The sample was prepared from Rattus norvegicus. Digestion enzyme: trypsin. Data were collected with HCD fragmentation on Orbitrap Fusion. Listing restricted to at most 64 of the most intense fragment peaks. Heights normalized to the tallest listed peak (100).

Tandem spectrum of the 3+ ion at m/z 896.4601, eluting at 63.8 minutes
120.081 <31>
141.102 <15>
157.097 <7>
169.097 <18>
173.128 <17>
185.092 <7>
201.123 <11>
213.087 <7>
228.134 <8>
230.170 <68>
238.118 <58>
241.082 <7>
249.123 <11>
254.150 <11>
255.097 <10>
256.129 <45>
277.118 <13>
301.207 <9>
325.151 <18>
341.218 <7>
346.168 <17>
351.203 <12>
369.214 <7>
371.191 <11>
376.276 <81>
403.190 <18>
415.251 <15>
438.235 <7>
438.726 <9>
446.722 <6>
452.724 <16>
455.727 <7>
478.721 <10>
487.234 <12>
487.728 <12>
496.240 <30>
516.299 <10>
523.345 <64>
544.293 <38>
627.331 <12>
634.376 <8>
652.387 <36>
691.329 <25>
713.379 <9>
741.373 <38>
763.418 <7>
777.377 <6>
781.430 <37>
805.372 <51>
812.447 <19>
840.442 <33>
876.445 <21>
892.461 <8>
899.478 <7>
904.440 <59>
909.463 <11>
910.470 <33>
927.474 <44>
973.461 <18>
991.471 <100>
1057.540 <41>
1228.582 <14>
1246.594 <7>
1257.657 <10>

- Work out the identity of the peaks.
  120.081 [Imm-F], 141.102 [internal PA-CO], 157.097 [internal SP-CO], 169.097 [internal PA], 173.128 [internal SL-CO], 185.092 [internal SP], 201.123 [internal SL], 230.170 [cleaved tag], 238.118 [internal SPA-H2O], 249.123 [internal FE-CO], 256.129 [internal SPA], 277.118 [internal FE], 301.207 [b1], 369.214 [internal PASL], 376.276 [y1], 415.251 [b2], 516.299 [a3], 523.345 [y2], 544.293 [b3], 627.331 [b4-CH4SO], 634.376 [y3-H2O], 652.387 [y3], 691.329 [b4], 741.373 [b5-CH4SO], 763.418 [y4-H2O], 777.377 [a5], 781.430 [y4], 805.372 [b5], 840.442 [y13-NH3^2+], 876.445 [a6], 904.440 [b6], 910.470 [y5], 927.474 [b7-CH4SO], 973.461 [b7-H2O], 991.471 [b7], 1057.540 [y6], 1228.582 [b10-H2O], 1246.594 [b10], 1257.657 [y8]

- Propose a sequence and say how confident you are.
  (tmt)-ANEM(ox)NVSPASLASLFEEEFK(tmt), probability 0.99

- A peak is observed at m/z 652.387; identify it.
  m/z 652.387 is y3: the last 3 residues (EFK), charge 1+.

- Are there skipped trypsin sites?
  Zero.